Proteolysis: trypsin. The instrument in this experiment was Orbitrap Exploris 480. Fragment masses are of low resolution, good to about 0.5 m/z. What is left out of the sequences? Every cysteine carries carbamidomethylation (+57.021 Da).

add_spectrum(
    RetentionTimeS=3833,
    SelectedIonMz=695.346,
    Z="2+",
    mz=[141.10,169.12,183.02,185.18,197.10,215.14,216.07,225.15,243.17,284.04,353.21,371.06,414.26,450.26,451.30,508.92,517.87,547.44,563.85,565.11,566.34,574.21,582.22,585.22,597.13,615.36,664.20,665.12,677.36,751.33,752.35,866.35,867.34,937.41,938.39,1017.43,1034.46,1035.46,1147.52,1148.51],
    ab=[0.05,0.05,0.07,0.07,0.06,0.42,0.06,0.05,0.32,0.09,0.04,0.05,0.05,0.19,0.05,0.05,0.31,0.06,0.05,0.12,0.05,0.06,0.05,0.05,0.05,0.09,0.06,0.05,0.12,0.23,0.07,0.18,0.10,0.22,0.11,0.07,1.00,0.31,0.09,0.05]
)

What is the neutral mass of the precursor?
1388.677 Da, from (m/z − 1.00728) × 2.

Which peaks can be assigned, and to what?
450.26: y4+; 565.11: y5+ +D; 664.20: y6+ +V; 751.33: y7+ +S; 866.35: y8+ +D; 937.41: y9+ +A; 1034.46: y10+ +P; 517.87: y10++; 1147.52: y11+ +L; 574.21: y11++; 243.17: b2+ +EI; 1017.43: y10-NH3+; 225.15: b2-H2O+; 215.14: a2+; 451.30: y4+ 13C; 752.35: y7+ 13C; 867.34: y8+ 13C; 938.39: y9+ 13C; 1035.46: y10+ 13C; 1148.51: y11+ 13C

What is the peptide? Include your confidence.
EILPADSVDSSTR (prob. 0.99)

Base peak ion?
The m/z 1034.46 peak is y10+, meaning the last 10 residues (PADSVDSSTR), charge 1+.

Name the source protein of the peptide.
Serpin domain-containing protein (LOC112940027, A0A3Q7GAG7), residues 154 to 166.